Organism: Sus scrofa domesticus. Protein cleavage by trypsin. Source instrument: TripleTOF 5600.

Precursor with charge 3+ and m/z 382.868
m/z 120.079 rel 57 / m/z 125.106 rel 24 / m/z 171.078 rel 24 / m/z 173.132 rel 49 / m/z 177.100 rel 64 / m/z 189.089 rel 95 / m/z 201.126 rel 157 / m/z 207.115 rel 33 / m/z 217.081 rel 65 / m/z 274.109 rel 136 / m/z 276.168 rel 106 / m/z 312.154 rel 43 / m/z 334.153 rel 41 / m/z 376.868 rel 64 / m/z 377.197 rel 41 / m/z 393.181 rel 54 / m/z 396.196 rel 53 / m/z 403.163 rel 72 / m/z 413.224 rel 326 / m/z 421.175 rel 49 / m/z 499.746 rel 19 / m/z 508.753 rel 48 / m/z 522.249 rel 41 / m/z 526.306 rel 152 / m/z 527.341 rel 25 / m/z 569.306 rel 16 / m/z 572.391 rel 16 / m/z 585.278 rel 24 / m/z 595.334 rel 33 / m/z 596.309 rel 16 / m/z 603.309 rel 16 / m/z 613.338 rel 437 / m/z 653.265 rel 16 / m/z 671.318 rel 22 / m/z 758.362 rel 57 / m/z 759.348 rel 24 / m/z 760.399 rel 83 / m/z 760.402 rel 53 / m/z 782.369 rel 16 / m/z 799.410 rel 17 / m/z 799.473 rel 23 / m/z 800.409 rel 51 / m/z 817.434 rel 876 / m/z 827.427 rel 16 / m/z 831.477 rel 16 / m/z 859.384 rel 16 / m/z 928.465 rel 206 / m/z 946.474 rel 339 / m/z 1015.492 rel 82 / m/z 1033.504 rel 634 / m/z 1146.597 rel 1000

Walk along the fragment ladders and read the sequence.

Given a precursor m/z of 382.868 and a charge of 3+, the neutral mass equals 1145.582 Da.

From the C-terminus, the y series, with water plus one proton (19.018) as its origin:
y2 276.168: +257.150 = possibly E + K, or R + T
y3 413.224: +137.056 = H
y4 526.306: +113.082 = L/I
y5 613.338: +87.032 = S
y6 760.402: +147.064 = F
y7 817.434: +57.032 = G
y8 946.474: +129.040 = E
y9 1033.504: +87.030 = S
From: last y ion; to: whole peptide (MH+); difference: 113.09 = L/I

Partial sequence: LSEGFSLH[257.150 Da]. L stands for leucine or isoleucine, which have the same mass.

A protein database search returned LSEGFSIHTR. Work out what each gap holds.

TR accounts for the 257.150 gap (calc. 257.149).
Whole peptide: calculated 1145.583 Da, measured 1145.582.

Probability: 0.99
Annotated peaks: 120.08 imm. F, 189.09 int SE-CO, 201.13 b2, 207.12 y3 2+, 217.08 int SE, 276.17 y2, 312.15 b3-H2O, 376.87 precursor-H2O 3+, 377.20 precursor-NH3 3+, 396.20 y3-NH3, 413.22 y3, 508.75 y9-NH3 2+, 526.31 y4, 595.33 y5-H2O, 596.31 y5-NH3, 613.34 y5, 760.40 y6, 799.41 y7-H2O, 800.41 y7-NH3, 817.43 y7, 928.47 y8-H2O, 946.47 y8, 1015.49 y9-H2O, 1033.50 y9